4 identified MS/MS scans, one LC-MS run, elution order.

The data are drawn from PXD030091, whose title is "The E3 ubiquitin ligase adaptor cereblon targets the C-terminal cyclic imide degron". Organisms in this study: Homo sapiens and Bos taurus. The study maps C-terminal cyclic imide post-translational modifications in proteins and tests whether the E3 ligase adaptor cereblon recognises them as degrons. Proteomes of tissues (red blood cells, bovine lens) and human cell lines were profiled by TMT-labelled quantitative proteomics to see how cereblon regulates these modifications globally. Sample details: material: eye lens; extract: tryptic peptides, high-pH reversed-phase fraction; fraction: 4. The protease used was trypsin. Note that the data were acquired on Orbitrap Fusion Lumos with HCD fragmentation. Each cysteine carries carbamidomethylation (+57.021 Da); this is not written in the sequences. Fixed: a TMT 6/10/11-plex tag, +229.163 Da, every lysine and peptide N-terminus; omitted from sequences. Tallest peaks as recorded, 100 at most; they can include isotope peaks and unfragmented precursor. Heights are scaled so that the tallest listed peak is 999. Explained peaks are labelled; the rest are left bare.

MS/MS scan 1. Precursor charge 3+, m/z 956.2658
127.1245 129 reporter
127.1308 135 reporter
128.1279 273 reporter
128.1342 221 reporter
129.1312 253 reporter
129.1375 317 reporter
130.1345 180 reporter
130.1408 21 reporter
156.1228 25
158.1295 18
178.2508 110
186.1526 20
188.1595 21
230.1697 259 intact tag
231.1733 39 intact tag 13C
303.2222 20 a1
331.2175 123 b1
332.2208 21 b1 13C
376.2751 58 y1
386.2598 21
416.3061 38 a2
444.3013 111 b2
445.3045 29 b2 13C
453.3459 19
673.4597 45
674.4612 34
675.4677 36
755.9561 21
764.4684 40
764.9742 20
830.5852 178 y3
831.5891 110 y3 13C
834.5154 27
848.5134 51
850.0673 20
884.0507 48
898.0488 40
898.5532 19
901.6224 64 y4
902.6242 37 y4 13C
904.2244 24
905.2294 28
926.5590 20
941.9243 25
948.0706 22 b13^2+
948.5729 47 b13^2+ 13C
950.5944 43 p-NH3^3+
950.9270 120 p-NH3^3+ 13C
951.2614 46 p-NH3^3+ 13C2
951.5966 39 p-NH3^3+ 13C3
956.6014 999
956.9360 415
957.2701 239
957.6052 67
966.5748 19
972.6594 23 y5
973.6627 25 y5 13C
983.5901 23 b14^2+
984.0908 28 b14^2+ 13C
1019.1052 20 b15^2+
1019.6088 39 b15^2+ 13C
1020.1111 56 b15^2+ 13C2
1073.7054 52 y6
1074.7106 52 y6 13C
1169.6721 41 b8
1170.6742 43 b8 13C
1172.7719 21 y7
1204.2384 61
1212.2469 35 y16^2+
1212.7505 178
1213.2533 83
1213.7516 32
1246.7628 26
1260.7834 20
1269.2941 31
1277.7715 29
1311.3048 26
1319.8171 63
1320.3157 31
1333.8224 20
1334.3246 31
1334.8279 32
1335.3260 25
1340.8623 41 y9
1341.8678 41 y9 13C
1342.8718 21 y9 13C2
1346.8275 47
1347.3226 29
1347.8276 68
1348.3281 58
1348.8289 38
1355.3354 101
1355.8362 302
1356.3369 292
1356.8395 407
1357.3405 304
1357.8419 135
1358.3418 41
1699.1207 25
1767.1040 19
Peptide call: TIPITREEKPAVTAAPKK
Reliability: confident, 99%
Residues the ladder does not order: P3-E8, P10-A11, P16-K17

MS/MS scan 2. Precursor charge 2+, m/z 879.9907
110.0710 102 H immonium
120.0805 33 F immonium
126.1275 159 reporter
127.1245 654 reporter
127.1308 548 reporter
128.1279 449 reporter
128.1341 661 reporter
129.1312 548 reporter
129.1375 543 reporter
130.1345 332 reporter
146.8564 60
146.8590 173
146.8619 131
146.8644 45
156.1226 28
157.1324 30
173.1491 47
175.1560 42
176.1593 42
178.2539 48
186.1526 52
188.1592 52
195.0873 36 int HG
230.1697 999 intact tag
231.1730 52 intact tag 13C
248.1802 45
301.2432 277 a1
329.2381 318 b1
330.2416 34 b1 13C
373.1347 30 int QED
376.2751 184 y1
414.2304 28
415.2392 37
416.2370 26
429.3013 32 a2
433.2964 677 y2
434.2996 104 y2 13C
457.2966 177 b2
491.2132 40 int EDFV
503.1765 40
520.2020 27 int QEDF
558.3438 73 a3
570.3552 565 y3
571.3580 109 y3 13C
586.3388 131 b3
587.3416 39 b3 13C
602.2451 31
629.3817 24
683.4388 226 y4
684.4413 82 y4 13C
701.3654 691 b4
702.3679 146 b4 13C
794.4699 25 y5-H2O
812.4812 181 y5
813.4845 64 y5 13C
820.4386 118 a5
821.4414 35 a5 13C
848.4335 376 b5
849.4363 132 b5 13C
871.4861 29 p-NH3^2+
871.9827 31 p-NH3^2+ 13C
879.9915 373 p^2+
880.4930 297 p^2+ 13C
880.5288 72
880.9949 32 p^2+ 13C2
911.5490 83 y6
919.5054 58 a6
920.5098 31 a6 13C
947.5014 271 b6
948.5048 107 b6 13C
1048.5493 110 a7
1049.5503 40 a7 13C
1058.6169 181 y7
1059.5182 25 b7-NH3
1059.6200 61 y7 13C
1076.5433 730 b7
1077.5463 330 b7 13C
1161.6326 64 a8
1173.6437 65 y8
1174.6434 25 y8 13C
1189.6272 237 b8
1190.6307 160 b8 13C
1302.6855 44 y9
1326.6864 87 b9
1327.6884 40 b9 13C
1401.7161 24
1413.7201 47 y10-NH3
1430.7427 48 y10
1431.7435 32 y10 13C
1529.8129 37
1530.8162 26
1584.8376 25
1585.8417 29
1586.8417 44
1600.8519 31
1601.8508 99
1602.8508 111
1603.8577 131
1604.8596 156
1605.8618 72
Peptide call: VQEDFVEIHGK
Reliability: confident, 99%
Protein: Alpha-crystallin A chain (CRYAA, P02470)
Location: 89-99
Residues the ladder does not order: none

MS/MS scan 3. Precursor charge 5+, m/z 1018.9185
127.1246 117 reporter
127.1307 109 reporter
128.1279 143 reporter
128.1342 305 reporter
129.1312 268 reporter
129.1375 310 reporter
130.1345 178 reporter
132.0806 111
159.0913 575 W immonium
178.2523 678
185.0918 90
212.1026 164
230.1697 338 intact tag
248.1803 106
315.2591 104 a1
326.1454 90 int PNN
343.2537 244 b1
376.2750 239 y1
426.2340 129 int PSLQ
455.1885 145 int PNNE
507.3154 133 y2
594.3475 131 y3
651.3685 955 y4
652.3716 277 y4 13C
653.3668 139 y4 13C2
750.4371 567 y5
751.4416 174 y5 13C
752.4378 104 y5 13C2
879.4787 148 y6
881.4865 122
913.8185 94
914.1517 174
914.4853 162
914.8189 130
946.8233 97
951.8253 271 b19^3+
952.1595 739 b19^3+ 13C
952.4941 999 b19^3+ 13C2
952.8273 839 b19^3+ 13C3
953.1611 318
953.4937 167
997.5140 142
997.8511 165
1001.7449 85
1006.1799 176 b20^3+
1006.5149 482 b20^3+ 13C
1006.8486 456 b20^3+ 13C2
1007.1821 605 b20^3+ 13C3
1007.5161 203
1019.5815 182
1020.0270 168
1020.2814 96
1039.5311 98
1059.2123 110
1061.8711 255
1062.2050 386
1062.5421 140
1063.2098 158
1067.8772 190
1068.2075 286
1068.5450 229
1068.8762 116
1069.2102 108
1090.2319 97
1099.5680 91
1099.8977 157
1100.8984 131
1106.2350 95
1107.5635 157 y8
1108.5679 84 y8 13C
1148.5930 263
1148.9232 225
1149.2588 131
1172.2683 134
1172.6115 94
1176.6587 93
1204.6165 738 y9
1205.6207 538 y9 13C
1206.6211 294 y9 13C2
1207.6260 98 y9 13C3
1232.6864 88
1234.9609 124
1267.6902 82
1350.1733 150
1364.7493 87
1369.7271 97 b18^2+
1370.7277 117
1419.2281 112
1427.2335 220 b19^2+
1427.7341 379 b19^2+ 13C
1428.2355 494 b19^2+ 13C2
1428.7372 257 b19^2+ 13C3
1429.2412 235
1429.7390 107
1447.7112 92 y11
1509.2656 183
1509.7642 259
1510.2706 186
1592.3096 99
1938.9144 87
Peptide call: ITIFEKENFIGRQWEICDDYPSLQAMGWPNNEVGSMK
Reliability: fairly confident, 90%
Protein: Beta-crystallin A3 (CRYBA1, P11843)
Location: 126-162
Residues the ladder does not order: T2-D18, P21-M26, G27-W28

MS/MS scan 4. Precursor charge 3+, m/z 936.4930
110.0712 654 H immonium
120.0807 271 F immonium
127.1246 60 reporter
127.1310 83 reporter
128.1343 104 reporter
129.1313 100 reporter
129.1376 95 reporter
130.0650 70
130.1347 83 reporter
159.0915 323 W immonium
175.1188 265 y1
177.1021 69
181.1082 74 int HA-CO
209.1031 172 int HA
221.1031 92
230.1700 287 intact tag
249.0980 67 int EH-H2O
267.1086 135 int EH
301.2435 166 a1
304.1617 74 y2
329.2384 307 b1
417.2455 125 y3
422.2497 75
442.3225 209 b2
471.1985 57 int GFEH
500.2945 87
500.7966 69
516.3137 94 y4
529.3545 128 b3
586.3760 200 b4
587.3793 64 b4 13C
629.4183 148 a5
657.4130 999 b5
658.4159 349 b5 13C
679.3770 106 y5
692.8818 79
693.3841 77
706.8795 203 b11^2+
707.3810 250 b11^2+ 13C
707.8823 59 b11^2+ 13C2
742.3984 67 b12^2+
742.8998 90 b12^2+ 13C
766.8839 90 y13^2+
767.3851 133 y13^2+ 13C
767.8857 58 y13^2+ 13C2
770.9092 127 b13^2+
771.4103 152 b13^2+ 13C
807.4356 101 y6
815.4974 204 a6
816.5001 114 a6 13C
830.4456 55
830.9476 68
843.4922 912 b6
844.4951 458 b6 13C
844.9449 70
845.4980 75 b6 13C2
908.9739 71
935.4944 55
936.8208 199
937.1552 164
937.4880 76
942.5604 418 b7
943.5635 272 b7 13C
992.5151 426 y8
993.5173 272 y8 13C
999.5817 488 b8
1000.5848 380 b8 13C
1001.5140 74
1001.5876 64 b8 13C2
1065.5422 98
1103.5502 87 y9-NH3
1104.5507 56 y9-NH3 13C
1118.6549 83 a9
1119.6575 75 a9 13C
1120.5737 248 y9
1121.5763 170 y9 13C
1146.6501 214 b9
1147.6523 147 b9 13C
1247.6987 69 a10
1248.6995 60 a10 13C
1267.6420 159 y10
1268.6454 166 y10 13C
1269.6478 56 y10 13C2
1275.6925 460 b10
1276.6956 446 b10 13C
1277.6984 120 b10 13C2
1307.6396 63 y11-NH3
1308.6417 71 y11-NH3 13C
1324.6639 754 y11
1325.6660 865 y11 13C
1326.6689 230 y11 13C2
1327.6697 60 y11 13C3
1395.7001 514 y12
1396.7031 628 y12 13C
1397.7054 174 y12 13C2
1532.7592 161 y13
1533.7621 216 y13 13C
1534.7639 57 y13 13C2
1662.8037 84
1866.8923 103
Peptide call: VLSGAWVGFEHAGFQGQQYVLER
Reliability: fairly confident, 90%
Protein: Beta-crystallin A4 (CRYBA4, P11842)
Location: 63-85
Residues the ladder does not order: G16-Q17